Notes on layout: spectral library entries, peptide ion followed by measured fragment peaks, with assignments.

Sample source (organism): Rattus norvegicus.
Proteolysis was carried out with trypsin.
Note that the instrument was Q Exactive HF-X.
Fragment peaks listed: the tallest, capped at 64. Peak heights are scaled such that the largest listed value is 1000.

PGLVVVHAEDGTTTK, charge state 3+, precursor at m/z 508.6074
205.100=386
209.100=208
213.160=237 [internal LV]
216.100=299
221.130=124
225.160=142
226.080=147
230.150=180 [y2-H2O]
237.130=205
240.170=127 [a3]
244.090=261
248.160=474 [y2]
258.140=125
268.160=727
270.180=940 [internal GLV]
271.180=160
288.200=234
312.230=131 [internal LVV]
336.200=167 [internal VVH]
339.240=356 [a4]
341.250=116
349.210=241 [y3]
351.720=263 [b7++]
367.230=633 [b4]
369.250=448 [internal GLVV]
391.180=118
417.250=144
438.310=162 [a5]
453.170=116 [internal HAED]
466.300=622 [b5]
480.220=857 [y9++]
504.270=166
506.310=107
529.760=342 [y10++]
530.250=177
530.330=158
537.380=110
552.240=130
565.370=248 [b6]
579.290=302 [y11++]
579.800=106
593.230=108
603.340=263
605.380=164
622.300=485 [y6]
628.830=170 [y12++]
659.370=208
685.380=106 [y13++]
713.880=326 [y14++]
733.320=125
751.350=401 [y7]
768.340=156
773.440=274
774.410=429
785.360=601
822.380=1000 [y8]
913.430=148
941.420=140 [y9-H2O]
959.440=719 [y9]
960.430=329
1058.520=394 [y10]
1060.540=116
1157.570=165 [y11]
1158.600=106
Probability: 99%

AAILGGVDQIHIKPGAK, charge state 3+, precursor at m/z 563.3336
201.120=102 [y2-NH3]
211.140=171
214.120=73 [internal GGV]
218.150=72 [y2]
226.120=83 [internal PGA]
227.100=75
227.180=82
228.130=129
229.120=90
233.100=242
242.150=72 [y5-NH3++]
244.090=111 [internal DQ]
244.130=75
251.150=178 [internal IH]
256.170=542 [b3]
261.090=121
275.170=82 [y3]
284.140=102
298.140=86
299.210=85
317.220=66
329.150=122
342.150=67
354.210=116 [y4-H2O]
372.220=877 [y4]
373.230=125
443.770=123
482.310=75
487.790=69 [y9-NH3++]
491.280=168
492.290=726 [internal QIHI]
500.320=397 [y5]
553.820=167 [y10++]
554.310=99
570.290=79
571.320=199
596.320=73
613.400=183 [y6]
623.360=105 [y12-NH3++]
631.870=157 [y12++]
632.360=77
638.350=316
651.370=96 [y13-H2O++]
651.870=110 [y13-NH3++]
652.840=112
660.370=1000 [y13++]
660.880=505
690.400=80
707.340=179
708.380=123
716.920=536 [y14++]
750.460=491 [y7]
767.390=332
789.470=81
792.430=68
820.430=251
837.420=92
863.540=156 [y8]
866.470=183
867.460=86
886.530=318
933.520=90
1007.530=77
1106.630=113 [y10]
Probability: 99%

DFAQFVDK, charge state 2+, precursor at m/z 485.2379
200.070=14
200.100=200
201.100=19
201.120=21
203.080=21
215.100=13
217.100=91
218.080=22
219.110=16
219.150=48
226.120=25
235.110=1000 [a2]
236.110=79
244.130=30 [y2-H2O]
245.090=29 [b2-H2O]
247.140=25
248.140=16
258.120=19
262.140=211 [y2]
263.100=184 [b2]
263.140=13
264.110=17
299.100=22
302.150=12
303.900=12
334.140=21 [b3]
347.170=181 [internal FAQ]
358.210=18
361.210=137 [y3]
362.170=37 [internal FVD]
375.200=14 [internal QFV]
418.240=19
446.240=26 [internal AQFV]
472.220=22
508.280=180 [y4]
618.320=31 [y5-H2O]
619.310=100 [y5-NH3]
636.330=64 [y5]
672.330=30
707.370=305 [y6]
864.420=14
Probability: 99%

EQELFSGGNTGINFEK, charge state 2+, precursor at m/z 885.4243
212.100=131
215.140=64
216.100=36
223.070=64
225.120=40
235.110=49
240.100=1000 [b2-H2O]
240.130=70
241.080=124 [b2-NH3]
243.130=95
249.090=39
258.110=328 [b2]
258.140=70 [y2-H2O]
262.120=44 [internal NF]
276.150=90 [y2]
277.120=48
302.160=39
341.140=101
352.110=247
369.140=886 [b3-H2O]
371.200=48
387.150=340 [b3]
419.190=87
423.220=136 [y3]
436.220=58
454.230=76
459.220=39
464.210=41
472.240=41 [a4]
482.230=217 [b4-H2O]
489.200=50
500.240=79 [b4]
520.240=73 [y4-NH3]
537.270=429 [y4]
555.520=42
564.250=41
650.360=53 [y5]
671.340=43
707.370=220 [y6]
716.330=49 [b6-H2O]
808.410=109 [y7]
831.370=50
922.460=92 [y8]
979.480=133 [y9]
1019.480=56 [y10-NH3]
1036.510=413 [y10]
1106.520=106 [y11-NH3]
1123.530=727 [y11]
1252.600=57 [y12-H2O]
1253.570=54 [y12-NH3]
1270.600=430 [y12]
1383.680=110 [y13]
1512.720=95 [y14]
1513.750=63
Probability: 99%

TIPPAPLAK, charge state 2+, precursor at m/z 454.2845
200.140=95 [y2-H2O]
201.120=81 [y2-NH3]
211.140=77
214.040=219
215.140=146 [b2]
218.150=149 [y2]
226.150=51
244.170=88
266.150=139 [internal PPA]
282.180=96 [internal APL]
298.690=267 [y6++]
304.130=43
304.870=40
347.220=1000 [y7++]
396.720=142
397.790=43
428.290=618 [y4]
448.290=78
450.270=90 [internal PAPLA]
476.290=157 [internal PPAPL]
487.960=50
499.320=133 [y5]
519.330=135
547.320=175
565.330=142
596.380=793 [y6]
664.320=53
693.430=777 [y7]
750.630=42
Probability: 99%